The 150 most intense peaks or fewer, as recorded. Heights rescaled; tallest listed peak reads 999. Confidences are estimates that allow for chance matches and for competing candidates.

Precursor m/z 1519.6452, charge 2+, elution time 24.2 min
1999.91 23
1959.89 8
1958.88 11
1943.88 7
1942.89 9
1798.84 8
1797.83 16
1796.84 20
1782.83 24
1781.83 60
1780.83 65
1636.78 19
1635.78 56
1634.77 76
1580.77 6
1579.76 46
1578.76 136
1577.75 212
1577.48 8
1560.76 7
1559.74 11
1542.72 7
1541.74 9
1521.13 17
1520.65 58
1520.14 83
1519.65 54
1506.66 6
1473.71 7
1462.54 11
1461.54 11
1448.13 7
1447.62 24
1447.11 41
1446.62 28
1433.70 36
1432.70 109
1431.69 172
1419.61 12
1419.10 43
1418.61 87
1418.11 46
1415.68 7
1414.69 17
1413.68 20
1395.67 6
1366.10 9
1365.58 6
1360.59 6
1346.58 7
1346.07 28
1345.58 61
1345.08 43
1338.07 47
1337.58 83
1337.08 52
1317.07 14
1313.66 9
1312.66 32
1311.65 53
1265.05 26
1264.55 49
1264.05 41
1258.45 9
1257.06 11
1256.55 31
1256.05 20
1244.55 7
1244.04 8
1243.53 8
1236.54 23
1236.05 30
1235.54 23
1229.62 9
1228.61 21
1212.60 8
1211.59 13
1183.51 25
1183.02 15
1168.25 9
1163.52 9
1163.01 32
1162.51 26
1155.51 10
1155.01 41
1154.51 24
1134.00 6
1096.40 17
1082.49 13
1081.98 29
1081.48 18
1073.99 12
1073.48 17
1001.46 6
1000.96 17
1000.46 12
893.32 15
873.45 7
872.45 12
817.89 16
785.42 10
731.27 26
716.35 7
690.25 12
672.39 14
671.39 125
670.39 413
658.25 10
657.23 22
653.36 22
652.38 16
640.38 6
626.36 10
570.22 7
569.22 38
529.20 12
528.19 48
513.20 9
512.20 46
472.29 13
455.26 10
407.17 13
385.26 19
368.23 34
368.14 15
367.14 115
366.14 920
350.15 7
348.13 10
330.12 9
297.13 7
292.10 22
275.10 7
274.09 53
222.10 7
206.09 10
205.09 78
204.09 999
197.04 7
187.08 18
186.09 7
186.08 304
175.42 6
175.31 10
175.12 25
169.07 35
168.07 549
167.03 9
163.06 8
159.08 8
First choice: ENISDPTSPLR carrying about 1810 Da of N-glycan of unsettled composition
Probability correct: 0.90
Precursor neutral mass: 3037.276 Da
Peak labels: 175.12 = y(1) +R, 385.26 = y(3) +PL, 472.29 = y(4) +S, 670.39 = y(6) +PT, 872.45 = y(8) +SD, 368.23 = y(3)-NH3, 652.38 = y(6)-H2O, 653.36 = y(6)-NH3, 168.07 = ox HexNAc-2H2O, 186.08 = ox HexNAc-H2O, 204.09 = ox HexNAc, 366.14 = ox HexHexNAc, 512.20 = ox HexHexNAcFuc, 528.19 = ox Hex2HexNAc, 817.89 = Y2²⁺, 1228.61 = Y0, 1431.69 = Y1, 1577.75 = Y1+Fuc, 1634.77 = Y2, 1780.83 = Y2+Fuc, 1796.84 = Y3, 1958.88 = Y4, 1519.65 = p²⁺, 169.07 = ox HexNAc-2H2O iso1, 187.08 = ox HexNAc-H2O iso1, 205.09 = ox HexNAc iso1, 206.09 = ox HexNAc iso2, 367.14 = ox HexHexNAc iso1, 368.14 = ox HexHexNAc iso2, 513.20 = ox HexHexNAcFuc iso1, 529.20 = ox Hex2HexNAc iso1, 671.39 = y(6) iso1, 672.39 = y(6) iso2, 873.45 = y(8) iso1, 1229.62 = Y0 iso1, 1432.70 = Y1 iso1, 1433.70 = Y1 iso2, 1520.14 = p²⁺ iso1, 1520.65 = p²⁺ iso2, 1578.76 = Y1+Fuc iso1, 1579.76 = Y1+Fuc iso2, 1580.77 = Y1+Fuc iso3, 1635.78 = Y2 iso1, 1636.78 = Y2 iso2, 1781.83 = Y2+Fuc iso1, 1782.83 = Y2+Fuc iso2, 1797.83 = Y3 iso1, 1798.84 = Y3 iso2, 1959.89 = Y4 iso1

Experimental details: Digestion: trypsin. The experiment used HCD for fragmentation.